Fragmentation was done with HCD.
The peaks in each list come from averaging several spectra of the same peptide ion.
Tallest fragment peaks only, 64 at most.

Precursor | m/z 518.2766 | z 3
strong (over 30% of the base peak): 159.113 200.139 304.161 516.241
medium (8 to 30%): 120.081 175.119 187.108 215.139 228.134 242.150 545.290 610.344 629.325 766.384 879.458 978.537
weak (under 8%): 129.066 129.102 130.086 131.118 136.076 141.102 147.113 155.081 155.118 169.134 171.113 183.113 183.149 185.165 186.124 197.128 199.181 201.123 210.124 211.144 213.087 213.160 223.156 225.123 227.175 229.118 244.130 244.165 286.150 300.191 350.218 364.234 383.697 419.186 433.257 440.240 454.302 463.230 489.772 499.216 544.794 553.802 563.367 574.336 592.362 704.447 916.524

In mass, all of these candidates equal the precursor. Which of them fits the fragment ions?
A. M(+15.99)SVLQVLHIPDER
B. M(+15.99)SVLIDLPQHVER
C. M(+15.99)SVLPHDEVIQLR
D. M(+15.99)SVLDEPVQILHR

Candidate A. Matching b and y ions: 12 for A, 4 for B, 3 for C and 3 for D.

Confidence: 99%
Ions assigned:
| m/z | ion |
|---|---|
| 159.113 | int SV-CO |
| 175.119 | y1 |
| 183.149 | int IP-CO |
| 185.165 | int VL-CO |
| 187.108 | int SV |
| 200.139 | int QV-CO |
| 211.144 | int IP |
| 213.087 | int PD |
| 213.160 | int VL |
| 228.134 | int QV |
| 242.150 | int LQ |
| 286.150 | y2-H2O |
| 300.191 | int SVL |
| 304.161 | y2 |
| 350.218 | int VLH |
| 364.234 | int LHI |
| 383.697 | y6²⁺ |
| 419.186 | y3 |
| 440.240 | y7²⁺ |
| 454.302 | int LQVL |
| 463.230 | int HIPD |
| 489.772 | y8²⁺ |
| 499.216 | y4-NH3 |
| 516.241 | y4 |
| 544.794 | y9-H2O²⁺ |
| 545.290 | y9-NH3²⁺ |
| 553.802 | y9²⁺ |
| 610.344 | y10²⁺ |
| 629.325 | y5 |
| 766.384 | y6 |
| 978.537 | y8 |